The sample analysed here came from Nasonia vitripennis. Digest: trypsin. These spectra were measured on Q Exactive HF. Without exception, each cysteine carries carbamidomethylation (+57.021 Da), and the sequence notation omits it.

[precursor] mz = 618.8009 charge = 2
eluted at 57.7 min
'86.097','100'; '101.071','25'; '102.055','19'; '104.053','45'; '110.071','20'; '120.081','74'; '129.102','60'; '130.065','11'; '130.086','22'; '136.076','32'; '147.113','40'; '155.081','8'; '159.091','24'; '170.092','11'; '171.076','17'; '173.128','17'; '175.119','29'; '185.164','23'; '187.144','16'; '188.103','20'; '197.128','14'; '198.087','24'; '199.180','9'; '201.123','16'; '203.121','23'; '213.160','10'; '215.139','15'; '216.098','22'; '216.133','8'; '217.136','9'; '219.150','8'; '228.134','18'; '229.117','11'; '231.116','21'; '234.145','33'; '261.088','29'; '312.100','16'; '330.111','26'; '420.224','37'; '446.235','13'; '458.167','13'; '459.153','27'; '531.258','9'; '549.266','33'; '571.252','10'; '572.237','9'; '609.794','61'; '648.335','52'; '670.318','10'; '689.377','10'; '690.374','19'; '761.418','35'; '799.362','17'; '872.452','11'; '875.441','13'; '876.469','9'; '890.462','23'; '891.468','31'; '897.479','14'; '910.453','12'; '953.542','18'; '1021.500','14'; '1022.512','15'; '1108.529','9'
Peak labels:
mz,ion
147.113,y1
234.145,y2
420.224,y3
549.266,y4
648.335,y5
761.418,y6
890.462,y7
1021.500,y8
1108.529,y9
216.098,b2
129.102,y1-H2O
130.086,y1-NH3
216.133,y2-H2O
531.258,y4-H2O
872.452,y7-H2O
198.087,b2-H2O
330.111,b3-NH3
458.167,b4-H2O
459.153,b4-NH3
571.252,b5-H2O
572.237,b5-NH3
670.318,b6-H2O
799.362,b7-H2O
101.071,a1
188.103,a2
609.794,precursor-H2O++
185.164,IV-CO internal
201.123,VE-CO internal
213.160,IV internal
229.117,VE internal
261.088,ME internal
86.097,imm. L/I
102.055,imm. E
104.053,imm. M
159.091,imm. W
1022.512,y8 isotope
ID: QSMEIVEWSK 99%
Chemical formula: C54H85N13O18S; Precursor error: +1.3 ppm; Intensity explained: 65%; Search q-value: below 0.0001; Taxon: Nasonia vitripennis